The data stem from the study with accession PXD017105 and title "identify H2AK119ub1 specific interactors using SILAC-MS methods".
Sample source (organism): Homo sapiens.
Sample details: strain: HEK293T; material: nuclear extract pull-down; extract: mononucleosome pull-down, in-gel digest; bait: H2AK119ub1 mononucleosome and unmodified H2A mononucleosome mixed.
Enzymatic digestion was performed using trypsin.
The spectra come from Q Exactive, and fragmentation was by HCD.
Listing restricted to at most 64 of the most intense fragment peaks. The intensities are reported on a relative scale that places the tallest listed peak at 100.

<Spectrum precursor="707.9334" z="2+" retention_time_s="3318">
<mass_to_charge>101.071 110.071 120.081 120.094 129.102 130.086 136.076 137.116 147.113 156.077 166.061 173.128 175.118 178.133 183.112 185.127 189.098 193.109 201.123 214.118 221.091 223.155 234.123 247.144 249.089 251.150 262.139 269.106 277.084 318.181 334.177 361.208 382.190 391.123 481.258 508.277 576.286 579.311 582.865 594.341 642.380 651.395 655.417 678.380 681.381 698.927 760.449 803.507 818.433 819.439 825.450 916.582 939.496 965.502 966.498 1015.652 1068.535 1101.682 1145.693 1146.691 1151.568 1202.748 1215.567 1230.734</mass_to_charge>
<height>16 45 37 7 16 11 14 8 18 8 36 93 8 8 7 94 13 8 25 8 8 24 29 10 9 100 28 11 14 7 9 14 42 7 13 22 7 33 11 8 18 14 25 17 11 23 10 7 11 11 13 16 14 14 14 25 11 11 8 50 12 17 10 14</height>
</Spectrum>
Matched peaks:
110.07 Imm-H
120.08 Imm-F
185.13 y1
223.16 a2
251.15 b2
382.19 b3
481.26 b4
582.87 y9 2+
594.34 b5
651.40 y10 2+
655.42 y5
698.93 prec-H2O 2+
760.45 b6
1202.75 a10
1230.73 b10
Candidate: LHMVLR[Label:13C(6)15N(4)]PFLLR[Label:13C(6)15N(4)] - confident, 99%
PTMs: a heavy SILAC label on R6 and a heavy SILAC label on R11; Elemental formula: C54[13C]12H111N11[15N]8O12S; Theoretical neutral mass: 1413.8546 Da; Bonds covered: 7 of 10; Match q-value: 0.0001; Species: Homo sapiens; Measured neutral mass: 1413.852 Da; Residues the ladder does not order: P7-L10